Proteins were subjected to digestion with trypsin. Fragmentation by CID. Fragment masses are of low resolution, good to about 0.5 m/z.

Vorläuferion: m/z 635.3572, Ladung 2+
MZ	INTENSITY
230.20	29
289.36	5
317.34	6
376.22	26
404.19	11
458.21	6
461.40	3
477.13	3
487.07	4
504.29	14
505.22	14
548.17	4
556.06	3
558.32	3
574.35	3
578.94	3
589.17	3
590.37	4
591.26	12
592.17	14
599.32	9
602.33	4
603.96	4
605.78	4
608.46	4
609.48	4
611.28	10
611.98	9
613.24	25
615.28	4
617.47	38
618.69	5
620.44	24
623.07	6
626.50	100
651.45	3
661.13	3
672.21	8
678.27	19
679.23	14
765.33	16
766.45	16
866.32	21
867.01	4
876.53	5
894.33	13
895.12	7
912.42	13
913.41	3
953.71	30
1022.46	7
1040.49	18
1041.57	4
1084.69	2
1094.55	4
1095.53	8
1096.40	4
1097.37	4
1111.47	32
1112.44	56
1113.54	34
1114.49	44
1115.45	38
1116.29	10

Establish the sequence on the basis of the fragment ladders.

Precursor record: m/z 635.3572 | charge 2+ | neutral mass 1268.700 Da.

y ions in order from the C-terminus, measured from water plus a proton (19.018):
y1 376.22: +357.20 = K(+229.16)
y2 504.29: +128.07 = Q
y3 591.26: +86.97 = S
y4 678.27: +87.01 = S
y5 765.33: +87.06 = S
y6 866.32: +100.99 = T
Last y ion to whole peptide (MH+): 403.39 = a mass that would fit S + S, after taking off the terminal +229.16

Starting from a proton (1.007), the b series reads from the N-terminus:
b2 404.19: +403.18 = a mass that would fit S + S, after taking off the terminal +229.16
b3 505.22: +101.03 = T
b4 592.17: +86.95 = S
b(n) 894.33: +302.16 = a stretch that the mass alone does not identify
Delta mass, final b ion to full peptide (MH+ minus water): 357.37 = K(+229.16)

What the steps support is {403.18}TSSSQK[TMT6plex]; they leave the rest open.

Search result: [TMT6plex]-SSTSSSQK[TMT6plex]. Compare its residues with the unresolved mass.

403.18 = [TMT6plex]-SS (calculated 403.227)
Total: 1268.698 Da calculated, 1268.700 Da from the precursor.

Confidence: very high
Annotated peaks: 376.22 y1 | 404.19 b2 | 504.29 y2 | 505.22 b3 | 591.26 y3 | 592.17 b4 | 626.50 p-18^2 | 678.27 y4 | 765.33 y5 | 866.32 y6 | 894.33 b7